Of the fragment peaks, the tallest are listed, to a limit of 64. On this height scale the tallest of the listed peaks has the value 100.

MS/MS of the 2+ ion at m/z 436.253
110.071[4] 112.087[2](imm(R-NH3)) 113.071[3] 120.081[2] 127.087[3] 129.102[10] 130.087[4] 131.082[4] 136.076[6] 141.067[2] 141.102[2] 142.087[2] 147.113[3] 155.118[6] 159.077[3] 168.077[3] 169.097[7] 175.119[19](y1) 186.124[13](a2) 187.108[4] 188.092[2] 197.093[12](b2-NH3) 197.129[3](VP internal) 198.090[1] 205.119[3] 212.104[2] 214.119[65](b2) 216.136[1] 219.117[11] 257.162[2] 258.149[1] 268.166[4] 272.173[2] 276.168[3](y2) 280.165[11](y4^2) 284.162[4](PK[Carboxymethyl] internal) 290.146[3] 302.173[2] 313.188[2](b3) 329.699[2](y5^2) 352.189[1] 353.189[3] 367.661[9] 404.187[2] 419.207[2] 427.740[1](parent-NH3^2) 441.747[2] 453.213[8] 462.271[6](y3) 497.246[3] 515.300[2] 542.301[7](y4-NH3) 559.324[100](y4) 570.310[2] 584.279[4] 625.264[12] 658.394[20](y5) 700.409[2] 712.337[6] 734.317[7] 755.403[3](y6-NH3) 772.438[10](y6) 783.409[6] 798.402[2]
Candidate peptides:
- VNVPK[Carboxymethyl]TR	leaning, 75%

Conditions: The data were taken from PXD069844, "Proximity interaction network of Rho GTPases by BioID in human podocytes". Taxonomy: Homo sapiens. Experimental condition: material: immortalized podocytes, streptavidin pulldown; treatment: BioID bait Rac1; genotype: wild type. Proteolysis: trypsin. Acquired on Orbitrap Fusion.